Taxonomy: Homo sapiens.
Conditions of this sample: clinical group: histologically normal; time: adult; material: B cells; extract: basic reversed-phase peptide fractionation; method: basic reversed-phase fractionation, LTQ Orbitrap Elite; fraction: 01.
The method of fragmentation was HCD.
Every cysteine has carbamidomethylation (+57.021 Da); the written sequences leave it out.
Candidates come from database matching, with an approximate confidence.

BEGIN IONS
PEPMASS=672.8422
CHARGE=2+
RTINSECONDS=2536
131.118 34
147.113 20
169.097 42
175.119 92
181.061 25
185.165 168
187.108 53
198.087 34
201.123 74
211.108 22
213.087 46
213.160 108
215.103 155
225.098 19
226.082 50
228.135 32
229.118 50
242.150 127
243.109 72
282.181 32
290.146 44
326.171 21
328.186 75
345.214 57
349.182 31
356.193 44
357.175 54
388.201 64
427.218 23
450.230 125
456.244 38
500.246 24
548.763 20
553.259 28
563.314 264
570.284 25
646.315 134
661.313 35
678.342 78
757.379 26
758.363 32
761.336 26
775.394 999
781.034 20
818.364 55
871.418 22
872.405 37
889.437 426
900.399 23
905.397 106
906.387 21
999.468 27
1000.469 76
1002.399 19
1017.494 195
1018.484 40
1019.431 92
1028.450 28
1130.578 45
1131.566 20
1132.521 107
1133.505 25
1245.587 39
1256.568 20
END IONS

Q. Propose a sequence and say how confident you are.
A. VDIQNPDITSSR
ID confidence: very strong, 99%
Lower-ranked matches: nothing close

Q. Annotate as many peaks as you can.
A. 175.119 is y1, 187.108 is a2, 201.123 is DI-CO internal, 213.087 is PD internal, 215.103 is b2, 229.118 is DI internal, 242.150 is IQ internal, 243.109 is QN internal, 326.171 is PDI internal, 328.186 is b3, 349.182 is y3, 356.193 is IQN internal, 357.175 is DIQ internal, 388.201 is y7++, 427.218 is PDIT internal, 450.230 is y4, 456.244 is b4, 500.246 is y9-H2O++, 553.259 is b5-NH3, 563.314 is y5, 570.284 is b5, 661.313 is y6-NH3, 678.342 is y6, 757.379 is y7-H2O, 758.363 is y7-NH3, 775.394 is y7, 871.418 is y8-H2O, 872.405 is y8-NH3, 889.437 is y8, 1000.469 is y9-NH3, 1017.494 is y9, 1130.578 is y10

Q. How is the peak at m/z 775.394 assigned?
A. The peak at m/z 775.394 belongs to y7, i.e. the last 7 residues (PDITSSR), charge 1+.